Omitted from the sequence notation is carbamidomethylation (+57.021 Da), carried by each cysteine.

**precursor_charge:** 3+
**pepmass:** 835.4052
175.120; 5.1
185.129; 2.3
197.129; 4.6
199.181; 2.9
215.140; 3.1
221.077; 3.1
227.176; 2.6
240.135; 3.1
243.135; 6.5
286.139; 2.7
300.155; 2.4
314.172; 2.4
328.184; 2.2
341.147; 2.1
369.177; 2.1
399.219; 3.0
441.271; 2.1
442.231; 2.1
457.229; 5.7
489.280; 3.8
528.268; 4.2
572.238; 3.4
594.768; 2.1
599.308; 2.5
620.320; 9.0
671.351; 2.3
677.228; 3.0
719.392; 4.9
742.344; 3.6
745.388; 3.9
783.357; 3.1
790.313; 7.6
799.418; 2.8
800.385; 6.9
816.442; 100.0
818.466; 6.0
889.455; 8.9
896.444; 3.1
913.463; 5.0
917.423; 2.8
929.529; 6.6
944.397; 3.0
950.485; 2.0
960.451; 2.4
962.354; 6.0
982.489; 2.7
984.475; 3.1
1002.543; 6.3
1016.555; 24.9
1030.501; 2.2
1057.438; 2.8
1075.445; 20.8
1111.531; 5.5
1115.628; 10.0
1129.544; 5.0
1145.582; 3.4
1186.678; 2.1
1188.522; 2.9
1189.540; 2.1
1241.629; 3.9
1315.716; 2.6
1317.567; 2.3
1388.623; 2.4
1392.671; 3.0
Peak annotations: 221.08 y2 +SD, 442.23 b4, 800.39 b7 +TQE, 913.46 b8 +I, 1129.54 b10 +SE, 783.36 b7-NH3, 896.44 b8-NH3, 982.49 b9-H2O, 1111.53 b10-H2O
Top candidate: QAEITQEISEIVGGASALADATAGSD [0.60]
Neutral mass: 2503.194 Da

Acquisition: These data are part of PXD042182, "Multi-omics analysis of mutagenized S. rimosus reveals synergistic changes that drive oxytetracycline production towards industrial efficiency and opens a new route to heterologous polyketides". Organism: Streptomyces rimosus subsp. rimosus. The sample: material: cells. Proteins were subjected to digestion with trypsin. The spectra were recorded on Q Exactive HF. Processing: isotope clusters collapsed and converted to charge 1; other peaks left as measured.